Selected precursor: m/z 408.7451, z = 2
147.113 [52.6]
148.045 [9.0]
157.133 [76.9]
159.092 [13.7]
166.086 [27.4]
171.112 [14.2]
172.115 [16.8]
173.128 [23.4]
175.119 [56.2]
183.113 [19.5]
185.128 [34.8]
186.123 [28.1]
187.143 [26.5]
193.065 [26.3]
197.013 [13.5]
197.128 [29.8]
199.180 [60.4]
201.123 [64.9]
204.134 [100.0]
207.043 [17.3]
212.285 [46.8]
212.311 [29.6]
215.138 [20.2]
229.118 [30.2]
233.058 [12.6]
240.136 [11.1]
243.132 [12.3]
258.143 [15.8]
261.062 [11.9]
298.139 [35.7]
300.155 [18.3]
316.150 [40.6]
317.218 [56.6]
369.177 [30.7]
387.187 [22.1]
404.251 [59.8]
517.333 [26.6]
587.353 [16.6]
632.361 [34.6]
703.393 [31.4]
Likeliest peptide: LADISLGK
Assignment confidence: 0.65
Other possibilities: LADSLIGK (prob. 0.35)
Different peptides fit this precursor.
Observed mass: 815.476 Da
Interpreted peaks (top candidate):
147.113 → y1+
157.133 → a2+
185.128 → b2+
186.123 → y2-H2O+
204.134 → y2+
240.136 → SLG-H2O internal
258.143 → SLG internal
298.139 → DIS-H2O internal
300.155 → b3+
316.150 → DIS internal
317.218 → y3+
387.187 → ADIS internal
404.251 → y4+
517.333 → y5+
632.361 → y6+
703.393 → y7+

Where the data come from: The sample was taken from Homo sapiens. Experimental condition: material: cells; extract: streptavidin pull-down of biotinylated proteins. Digestion was done with trypsin. The instrument was Q Exactive HF. The software merged each recognised isotope cluster into one peak at charge 1.